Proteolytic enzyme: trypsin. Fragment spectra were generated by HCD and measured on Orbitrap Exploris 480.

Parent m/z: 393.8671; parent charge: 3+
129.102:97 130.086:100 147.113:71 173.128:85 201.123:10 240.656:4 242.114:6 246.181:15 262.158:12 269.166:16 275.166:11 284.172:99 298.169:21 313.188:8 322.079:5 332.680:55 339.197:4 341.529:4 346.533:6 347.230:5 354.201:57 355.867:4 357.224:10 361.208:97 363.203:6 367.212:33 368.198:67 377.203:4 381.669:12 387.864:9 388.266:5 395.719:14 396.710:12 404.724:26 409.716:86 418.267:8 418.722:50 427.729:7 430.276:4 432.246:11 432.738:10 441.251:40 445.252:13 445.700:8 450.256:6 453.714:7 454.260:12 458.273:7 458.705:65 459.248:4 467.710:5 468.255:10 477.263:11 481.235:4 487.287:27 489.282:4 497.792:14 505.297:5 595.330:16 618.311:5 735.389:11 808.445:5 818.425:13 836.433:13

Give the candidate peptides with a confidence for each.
{"SIRTHS(ph)ATVK": "high"}

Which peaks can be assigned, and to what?
147.11: y1, 246.18: y2, 347.23: y3, 418.27: y4, 201.12: b2, 357.22: b3, 458.27: b4, 595.33: b5, 298.17: b5(2+), 381.67: b6(2+), 467.71: b8(2+), 129.10: y1-H2O, 130.09: y1-NH3, 487.29: y5-H3PO4, 363.20: y7-H3PO4(2+), 481.24: y8-H2O(2+), 497.79: y9-H3PO4(2+), 441.25: b4-NH3, 332.68: b6-H3PO4(2+), 735.39: b7-H3PO4, 368.20: b7-H3PO4(2+), 836.43: b8-H3PO4, 418.72: b8-H3PO4(2+), 458.71: b8-H2O(2+), 468.26: b9-H3PO4(2+), 173.13: a2, 430.28: a4, 361.21: parent-H3PO4(3+), 387.86: parent-H2O(3+)

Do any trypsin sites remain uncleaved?
Cleavage did not occur after R3; the total is 1.

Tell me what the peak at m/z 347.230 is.
m/z 347.230 = y3; the last 3 residues (TVK), charge 1+.